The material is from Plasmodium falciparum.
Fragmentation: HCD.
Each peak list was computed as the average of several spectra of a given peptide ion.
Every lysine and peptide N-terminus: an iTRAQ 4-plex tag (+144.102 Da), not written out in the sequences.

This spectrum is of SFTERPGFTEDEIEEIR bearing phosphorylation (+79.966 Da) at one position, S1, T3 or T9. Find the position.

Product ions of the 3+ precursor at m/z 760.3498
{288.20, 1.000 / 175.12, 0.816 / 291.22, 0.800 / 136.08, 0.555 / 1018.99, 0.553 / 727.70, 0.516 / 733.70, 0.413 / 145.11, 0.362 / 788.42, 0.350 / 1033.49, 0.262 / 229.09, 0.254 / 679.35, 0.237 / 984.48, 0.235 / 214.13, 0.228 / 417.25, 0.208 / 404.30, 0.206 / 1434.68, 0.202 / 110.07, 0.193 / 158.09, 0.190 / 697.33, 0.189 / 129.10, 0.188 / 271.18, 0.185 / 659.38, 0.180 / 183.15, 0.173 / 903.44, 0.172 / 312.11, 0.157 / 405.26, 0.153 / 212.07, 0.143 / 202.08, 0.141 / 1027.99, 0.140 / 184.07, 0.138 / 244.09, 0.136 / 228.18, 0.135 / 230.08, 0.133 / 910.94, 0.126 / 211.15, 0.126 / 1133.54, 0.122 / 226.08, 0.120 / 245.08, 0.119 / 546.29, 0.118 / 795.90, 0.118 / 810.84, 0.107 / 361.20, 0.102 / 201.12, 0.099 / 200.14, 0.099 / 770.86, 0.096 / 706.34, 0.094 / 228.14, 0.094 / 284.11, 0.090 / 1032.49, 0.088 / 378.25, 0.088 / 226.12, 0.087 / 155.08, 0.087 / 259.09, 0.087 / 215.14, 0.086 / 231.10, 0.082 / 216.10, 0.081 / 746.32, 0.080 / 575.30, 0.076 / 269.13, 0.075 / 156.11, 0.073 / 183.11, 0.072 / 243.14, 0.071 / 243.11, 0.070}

The site that agrees with b1 at 312.11, y15²⁺ at 910.94 and y16²⁺ at 984.48 is S1 and not T3. The observation of b1 at 312.11, y16²⁺ at 984.48 and y12 at 1434.68 is consistent with S1 and inconsistent with T9. The position is S1, as in S(ph)FTERPGFTEDEIEEIR.

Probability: 0.98
Peak annotations:
- intact tag, 145.11
- internal-PG, 155.08
- y1-NH3, 158.09
- y1, 175.12
- internal-EI-CO, 215.14
- internal-TE, 231.10
- internal-EI, 243.14
- internal-ED, 245.08
- internal-EE, 259.09
- y2-NH3, 271.18
- a1, 284.11
- y2, 288.20
- b1, 312.11
- b2-H3PO4, 361.20
- y3, 417.25
- y4, 546.29
- b9-H3PO4²⁺, 575.30
- y5, 659.38
- b11-H3PO4²⁺, 697.33
- precursor-H3PO4³⁺, 727.70
- b11²⁺, 746.32
- y6, 788.42
- y13²⁺, 795.90
- b12²⁺, 810.84
- y7, 903.44
- y15²⁺, 910.94
- y16²⁺, 984.48
- y8, 1032.49
- y9, 1133.54
- y12, 1434.68